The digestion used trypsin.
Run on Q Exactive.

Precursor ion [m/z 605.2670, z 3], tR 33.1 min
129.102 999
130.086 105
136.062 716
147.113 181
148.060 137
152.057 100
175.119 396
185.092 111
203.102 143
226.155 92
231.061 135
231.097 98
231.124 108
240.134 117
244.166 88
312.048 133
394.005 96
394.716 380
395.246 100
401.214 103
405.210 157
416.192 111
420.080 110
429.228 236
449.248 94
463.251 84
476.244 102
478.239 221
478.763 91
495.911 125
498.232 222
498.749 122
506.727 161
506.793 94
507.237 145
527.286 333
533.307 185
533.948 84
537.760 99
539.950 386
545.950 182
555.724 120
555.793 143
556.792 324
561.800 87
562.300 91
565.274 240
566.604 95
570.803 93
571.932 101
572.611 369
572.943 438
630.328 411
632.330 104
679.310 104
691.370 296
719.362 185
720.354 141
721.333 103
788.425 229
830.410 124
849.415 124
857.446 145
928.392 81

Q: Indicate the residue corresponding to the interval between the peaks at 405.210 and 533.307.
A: Gap: 128.097 | Match: lysine (K) | Residue mass: 128.095

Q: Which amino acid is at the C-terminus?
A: Arginine (R)

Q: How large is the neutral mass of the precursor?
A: Multiplying (m/z − 1.00728) by 3 gives a neutral mass of 1812.779 Da.

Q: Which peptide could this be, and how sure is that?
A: TEKHS[Phospho]PVS[Phospho]PSAKTER
Confidence: 0.95
Alternatives: none close

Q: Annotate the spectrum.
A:
- precursor-H3PO4^3 13C, 572.943
- y1, 175.119
- y7^2, 394.716
- precursor-H3PO4^3, 572.611
- y10-H3PO4^2, 527.286
- y6, 691.370
- b5-H3PO4, 565.274
- y8-H3PO4^2, 429.228
- y7, 788.425
- b4-H2O, 478.239
- y4, 533.307
- y3, 405.210
- y8-H3PO4, 857.446
- a2, 203.102
- y12-H3PO4^2, 679.310
- b2, 231.097
- y9-H3PO4^2, 478.763
- b8-H3PO4, 928.392

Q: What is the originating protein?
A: Ankyrin 2 (ANK2, F7H4E8, Macaca mulatta), residues 1847 to 1861 (other genes whose proteins hold it: 1).